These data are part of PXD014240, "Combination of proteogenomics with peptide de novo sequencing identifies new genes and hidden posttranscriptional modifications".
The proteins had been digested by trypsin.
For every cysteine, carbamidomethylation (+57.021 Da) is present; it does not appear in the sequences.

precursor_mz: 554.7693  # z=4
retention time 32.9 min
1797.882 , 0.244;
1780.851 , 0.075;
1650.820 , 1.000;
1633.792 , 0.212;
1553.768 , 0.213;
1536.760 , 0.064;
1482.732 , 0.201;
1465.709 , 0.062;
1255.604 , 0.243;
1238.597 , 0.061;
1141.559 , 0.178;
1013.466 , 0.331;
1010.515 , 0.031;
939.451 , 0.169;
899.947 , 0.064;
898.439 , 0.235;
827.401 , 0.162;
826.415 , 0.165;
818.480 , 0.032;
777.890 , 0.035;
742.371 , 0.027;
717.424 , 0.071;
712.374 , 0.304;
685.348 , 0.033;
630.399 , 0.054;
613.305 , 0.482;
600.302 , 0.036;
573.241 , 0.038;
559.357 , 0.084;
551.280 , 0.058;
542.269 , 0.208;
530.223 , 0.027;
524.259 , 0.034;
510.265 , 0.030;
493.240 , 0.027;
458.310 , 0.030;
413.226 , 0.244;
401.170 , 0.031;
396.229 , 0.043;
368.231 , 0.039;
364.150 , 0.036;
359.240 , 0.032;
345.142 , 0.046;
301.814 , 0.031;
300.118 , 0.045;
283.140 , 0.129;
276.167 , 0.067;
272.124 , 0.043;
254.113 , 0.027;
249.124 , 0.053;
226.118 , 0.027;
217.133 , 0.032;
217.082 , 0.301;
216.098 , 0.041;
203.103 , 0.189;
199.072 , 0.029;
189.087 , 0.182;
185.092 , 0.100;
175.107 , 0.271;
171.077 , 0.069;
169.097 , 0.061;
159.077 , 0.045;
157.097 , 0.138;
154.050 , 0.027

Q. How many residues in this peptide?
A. Peptide length = 20 residues.

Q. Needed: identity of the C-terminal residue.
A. R, that is, arginine.

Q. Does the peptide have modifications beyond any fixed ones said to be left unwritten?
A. No, none to report.

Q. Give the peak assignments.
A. 276.167 -> y(2), 413.226 -> y(3), 542.269 -> y(4), 613.305 -> y(5), 712.374 -> y(6), 827.401 -> y(7), 898.439 -> y(8), 1013.466 -> y(9), 1141.559 -> y(10), 1255.604 -> y(11), 1482.732 -> y(13), 1553.768 -> y(14), 1650.820 -> y(15), 1797.882 -> y(16), 203.103 -> b(2), 524.259 -> y(4)-H2O, 1465.709 -> y(13)-NH3, 1633.792 -> y(15)-NH3, 1780.851 -> y(16)-NH3, 185.092 -> b(2)-H2O, 272.124 -> b(3)-H2O, 401.170 -> b(4)-H2O, 175.107 -> a(2), 169.097 -> internal-PA, 171.077 -> internal-TS-H2O, 189.087 -> internal-TS, 199.072 -> internal-SE-H2O, 217.082 -> internal-SE, 283.140 -> internal-PAN, 364.150 -> internal-SEF, 510.265 -> internal-PANLN

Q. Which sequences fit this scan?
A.
  TTSEFPANLNKDADVAEHTR	99%

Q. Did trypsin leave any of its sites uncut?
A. Yes; the enzyme missed 1, after K11.

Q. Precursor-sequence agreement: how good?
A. Theoretical m/z = 554.7699, thus error = -1.1 ppm.

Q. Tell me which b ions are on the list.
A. b2.